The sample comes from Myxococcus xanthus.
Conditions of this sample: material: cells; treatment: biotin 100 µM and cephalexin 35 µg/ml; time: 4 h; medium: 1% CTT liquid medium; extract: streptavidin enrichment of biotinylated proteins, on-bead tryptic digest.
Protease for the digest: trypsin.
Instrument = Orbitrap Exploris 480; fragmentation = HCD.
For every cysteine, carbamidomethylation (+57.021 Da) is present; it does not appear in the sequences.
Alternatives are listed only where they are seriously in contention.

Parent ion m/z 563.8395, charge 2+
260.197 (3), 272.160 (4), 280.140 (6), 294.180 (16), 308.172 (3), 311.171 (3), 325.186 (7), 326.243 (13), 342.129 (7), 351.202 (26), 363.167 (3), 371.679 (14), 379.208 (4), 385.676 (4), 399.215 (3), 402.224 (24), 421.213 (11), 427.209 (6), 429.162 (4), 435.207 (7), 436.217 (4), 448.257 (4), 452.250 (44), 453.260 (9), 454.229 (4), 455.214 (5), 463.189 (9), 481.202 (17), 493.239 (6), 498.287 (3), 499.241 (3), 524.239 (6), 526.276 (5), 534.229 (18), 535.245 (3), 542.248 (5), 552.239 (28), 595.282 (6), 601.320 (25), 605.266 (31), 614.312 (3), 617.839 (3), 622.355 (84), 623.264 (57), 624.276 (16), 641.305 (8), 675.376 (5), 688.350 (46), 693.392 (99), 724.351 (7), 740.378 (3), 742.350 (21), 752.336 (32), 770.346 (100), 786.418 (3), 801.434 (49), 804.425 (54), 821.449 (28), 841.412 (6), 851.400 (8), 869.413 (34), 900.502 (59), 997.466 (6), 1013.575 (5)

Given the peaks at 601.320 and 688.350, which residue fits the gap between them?
Between the peaks lies a gap of 87.030, matching serine (S), for which the residue mass is 87.032.

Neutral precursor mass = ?
1125.664 Da, found by subtracting 1.00728 from the m/z and multiplying the difference by 2.

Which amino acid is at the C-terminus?
Residue: lysine (K).

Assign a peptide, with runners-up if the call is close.
LLVLSPDELK (0.99)

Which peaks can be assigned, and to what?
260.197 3 y2
272.160 4 ?
280.140 6 ?
294.180 16 ?
308.172 3 ?
311.171 3 ?
325.186 7 ?
326.243 13 b3
342.129 7 ?
351.202 26 ?
363.167 3 ?
371.679 14 ?
379.208 4 ?
385.676 4 ?
399.215 3 ?
402.224 24 ?
421.213 11 ?
427.209 6 ?
429.162 4 ?
435.207 7 ?
436.217 4 ?
448.257 4 ?
452.250 44 ?
453.260 9 ?
454.229 4 ?
455.214 5 ?
463.189 9 ?
481.202 17 ?
493.239 6 ?
498.287 3 y9-H2O++
499.241 3 ?
524.239 6 ?
526.276 5 ?
534.229 18 ?
535.245 3 ?
542.248 5 ?
552.239 28 ?
595.282 6 ?
601.320 25 y5
605.266 31 ?
614.312 3 ?
617.839 3 ?
622.355 84 ?
623.264 57 ?
624.276 16 ?
641.305 8 ?
675.376 5 ?
688.350 46 y6
693.392 99 ?
724.351 7 ?
740.378 3 ?
742.350 21 ?
752.336 32 ?
770.346 100 ?
786.418 3 ?
801.434 49 y7
804.425 54 ?
821.449 28 ?
841.412 6 ?
851.400 8 ?
869.413 34 ?
900.502 59 y8
997.466 6 ?
1013.575 5 ?
Further peaks fit a co-eluting peptide: EDVHAAFVQAGLTGFK [z=3] - y2 = 294.18, y3 = 351.20, y4 = 452.25, b4 = 481.20, b5 = 552.24, y6 = 622.36, y7 = 693.39, b7 = 770.35, y8 = 821.45, b8 = 869.41, b9 = 997.47